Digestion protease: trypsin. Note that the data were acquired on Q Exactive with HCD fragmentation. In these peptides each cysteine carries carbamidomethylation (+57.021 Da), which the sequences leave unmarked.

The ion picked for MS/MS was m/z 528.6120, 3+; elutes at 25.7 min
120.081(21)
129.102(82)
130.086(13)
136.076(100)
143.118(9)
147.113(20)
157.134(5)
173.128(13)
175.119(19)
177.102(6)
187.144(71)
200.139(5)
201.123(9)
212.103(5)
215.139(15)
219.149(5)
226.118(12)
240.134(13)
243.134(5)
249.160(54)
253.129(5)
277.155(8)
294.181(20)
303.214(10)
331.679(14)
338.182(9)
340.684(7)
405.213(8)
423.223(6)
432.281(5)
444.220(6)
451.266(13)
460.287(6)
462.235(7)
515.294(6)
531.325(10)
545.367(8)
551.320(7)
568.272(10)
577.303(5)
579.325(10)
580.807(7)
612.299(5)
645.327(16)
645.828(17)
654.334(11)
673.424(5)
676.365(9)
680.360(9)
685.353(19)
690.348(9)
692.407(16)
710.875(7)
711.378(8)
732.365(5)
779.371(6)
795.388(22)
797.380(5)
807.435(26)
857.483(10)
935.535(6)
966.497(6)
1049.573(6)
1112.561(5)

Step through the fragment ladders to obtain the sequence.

In neutral form, the 3+ precursor at m/z 528.6120 has a mass of 1582.814 Da.

From the C-terminus, the y series, with water plus one proton (19.018) as its origin:
y1 175.119: +156.101 = R
y2 338.182: +163.063 = Y
y3 451.266: +113.084 = L/I
y4 579.325: +128.059 = Q
y5 692.407: +113.082 = L/I
y6 807.435: +115.028 = D
y7 935.535: +128.100 = K
y8 1049.573: +114.038 = N
MH+ - last y ion: 534.25 = a gap, not read here

From these steps alone: [534.25 Da]NKDLQLYR. I and L are not distinguished.

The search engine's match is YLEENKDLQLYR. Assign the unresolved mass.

534.25 Da is YLEE, whose residues add up to 534.233.
Total: 1582.799 Da calculated, 1582.814 Da from the precursor.

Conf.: high
Fragment assignments:
136.076: immonium Y
175.119: y1
249.160: a2
277.155: b2
338.182: y2
405.213: int QLY
451.266: y3
579.325: y4
580.807: y9-H2O++
645.327: y10-H2O++
645.828: y10-H2O++ isotope
654.334: y10++
692.407: y5
710.875: y11++
711.378: y11++ isotope
807.435: y6
935.535: y7
1049.573: y8